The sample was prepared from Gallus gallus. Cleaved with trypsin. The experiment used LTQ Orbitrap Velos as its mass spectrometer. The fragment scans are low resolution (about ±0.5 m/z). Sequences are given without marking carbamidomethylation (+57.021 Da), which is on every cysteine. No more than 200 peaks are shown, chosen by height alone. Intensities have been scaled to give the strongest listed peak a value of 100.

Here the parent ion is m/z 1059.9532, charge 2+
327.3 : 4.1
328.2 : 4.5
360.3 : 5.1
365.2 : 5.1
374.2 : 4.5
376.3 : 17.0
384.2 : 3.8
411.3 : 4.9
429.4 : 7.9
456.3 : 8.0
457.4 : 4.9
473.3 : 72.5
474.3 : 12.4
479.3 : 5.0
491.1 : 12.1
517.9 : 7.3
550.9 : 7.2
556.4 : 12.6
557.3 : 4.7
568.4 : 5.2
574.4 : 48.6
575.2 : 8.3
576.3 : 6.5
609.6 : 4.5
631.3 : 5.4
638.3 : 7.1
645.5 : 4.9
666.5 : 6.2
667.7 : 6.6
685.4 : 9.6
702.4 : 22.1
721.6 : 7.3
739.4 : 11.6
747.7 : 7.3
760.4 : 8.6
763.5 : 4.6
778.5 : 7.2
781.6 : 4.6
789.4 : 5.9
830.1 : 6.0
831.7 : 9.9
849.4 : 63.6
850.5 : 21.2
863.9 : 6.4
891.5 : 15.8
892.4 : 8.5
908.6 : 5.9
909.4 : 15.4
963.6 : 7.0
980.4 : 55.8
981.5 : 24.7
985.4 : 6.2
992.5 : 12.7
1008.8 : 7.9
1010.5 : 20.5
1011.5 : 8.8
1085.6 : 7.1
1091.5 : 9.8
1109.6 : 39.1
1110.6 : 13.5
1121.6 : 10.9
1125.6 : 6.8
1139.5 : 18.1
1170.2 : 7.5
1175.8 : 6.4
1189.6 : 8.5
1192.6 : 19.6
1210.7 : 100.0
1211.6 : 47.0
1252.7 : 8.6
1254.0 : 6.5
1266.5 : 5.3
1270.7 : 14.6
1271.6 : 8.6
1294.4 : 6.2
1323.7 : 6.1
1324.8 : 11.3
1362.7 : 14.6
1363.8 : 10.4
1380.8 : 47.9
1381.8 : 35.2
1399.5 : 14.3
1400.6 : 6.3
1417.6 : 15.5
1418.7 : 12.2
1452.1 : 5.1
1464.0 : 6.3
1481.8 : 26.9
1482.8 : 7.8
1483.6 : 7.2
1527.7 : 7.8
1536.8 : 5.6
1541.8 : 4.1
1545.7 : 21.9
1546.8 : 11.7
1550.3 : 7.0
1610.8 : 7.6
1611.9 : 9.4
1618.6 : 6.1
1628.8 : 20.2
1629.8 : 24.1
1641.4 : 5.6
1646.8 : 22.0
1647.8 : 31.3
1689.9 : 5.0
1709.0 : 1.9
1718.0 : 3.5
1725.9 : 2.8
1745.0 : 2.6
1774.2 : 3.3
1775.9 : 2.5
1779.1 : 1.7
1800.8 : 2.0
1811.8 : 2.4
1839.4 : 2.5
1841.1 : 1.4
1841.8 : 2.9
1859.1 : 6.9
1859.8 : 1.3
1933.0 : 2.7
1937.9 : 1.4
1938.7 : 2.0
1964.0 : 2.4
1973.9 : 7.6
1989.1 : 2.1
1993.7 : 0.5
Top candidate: MDEDFTGLTEMFQTPDNK
Assignment confidence: 99%
Precursor error: -0.2 ppm
Share of listed intensity explained: 69%
Bond coverage: 11 of 17
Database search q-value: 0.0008
Measured neutral mass: 2117.892 Da
Residues the ladder does not order: M1-D4, P15-K18
Fragment assignments: y4 473.3 | y5 574.4 | y6 702.4 | y7 849.4 | y8 980.4 | y9 1109.6 | y10 1210.7 | y11 1323.7 | y12 1380.8 | y13 1481.8 | y14 1628.8 | b5 638.3 | b6 739.4 | b8 909.4 | b9 1010.5 | b10 1139.5 | b11 1270.7 | b12 1417.6 | b13 1545.7 | b14 1646.8 | y4-17 456.3 | y5-18 556.4 | y6-17 685.4 | y8-17 963.6 | y9-18 1091.5 | y10-18 1192.6 | y12-18 1362.7 | y14-18 1610.8 | b7-18 778.5 | b8-18 891.5 | b9-18 992.5 | b10-18 1121.6 | b13-18 1527.7 | b16-17 1841.8 | y3 or b3 376.3 | y4 iso1 474.3 | y5 iso1 575.2 | y7 iso1 850.5 | b8-18 iso1 892.4 | y8 iso1 981.5 | b9 iso1 1011.5 | y9 iso1 1110.6 | y10 iso1 1211.6 | b11 iso1 1271.6 | y12-18 iso1 1363.8 | y12 iso1 1381.8 | b12 iso1 1418.7 | y13 iso1 1482.8 | b13 iso1 1546.8